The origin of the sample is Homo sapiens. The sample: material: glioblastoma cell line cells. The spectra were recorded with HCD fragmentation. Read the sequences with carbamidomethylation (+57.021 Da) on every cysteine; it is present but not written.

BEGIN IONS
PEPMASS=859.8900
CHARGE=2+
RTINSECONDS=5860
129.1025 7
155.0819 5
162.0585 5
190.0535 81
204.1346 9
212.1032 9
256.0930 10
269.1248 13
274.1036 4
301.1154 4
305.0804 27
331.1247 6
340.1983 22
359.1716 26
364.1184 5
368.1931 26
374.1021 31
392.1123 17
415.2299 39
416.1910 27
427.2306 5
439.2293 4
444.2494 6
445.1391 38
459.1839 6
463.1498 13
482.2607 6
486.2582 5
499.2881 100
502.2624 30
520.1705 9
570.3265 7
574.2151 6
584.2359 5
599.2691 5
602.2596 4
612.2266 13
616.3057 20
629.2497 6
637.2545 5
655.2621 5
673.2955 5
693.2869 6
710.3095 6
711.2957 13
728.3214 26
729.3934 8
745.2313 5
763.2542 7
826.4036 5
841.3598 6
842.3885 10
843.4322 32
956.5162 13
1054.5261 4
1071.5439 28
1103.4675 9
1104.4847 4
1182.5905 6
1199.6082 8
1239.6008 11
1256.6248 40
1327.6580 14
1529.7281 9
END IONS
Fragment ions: 204.1346 -> y2, 415.2299 -> y4, 502.2624 -> y5, 616.3057 -> y6, 729.3934 -> y7, 843.4322 -> y8, 956.5162 -> y9, 1071.5439 -> y10, 1199.6082 -> y11, 1256.6248 -> y12, 1327.6580 -> y13, 1529.7281 -> y15, 190.0535 -> b1, 305.0804 -> b2, 392.1123 -> b3, 463.1498 -> b4, 520.1705 -> b5, 763.2542 -> b7, 1103.4675 -> b10, 826.4036 -> y8-NH3, 1054.5261 -> y10-NH3, 1239.6008 -> y12-NH3, 374.1021 -> b3-H2O, 445.1391 -> b4-H2O, 584.2359 -> b6-CH4SO, 162.0585 -> a1, 364.1184 -> a3, 212.1032 -> int PN, 256.0930 -> int DSA-H2O, 274.1036 -> int DSA, 301.1154 -> int GQD, 331.1247 -> int DSAG, 340.1983 -> int PNK, 427.2306 -> int SPNK
Matches: {"(+42.01)-M(+15.99)DSAGQDINLNSPNKG": 0.99}
Elemental formula: C68H111N21O29S; Theoretical neutral mass: 1717.7577 Da; Precursor mass error: +4.5 ppm; Bonds covered: 13 of 15; Protein's organism: Homo sapiens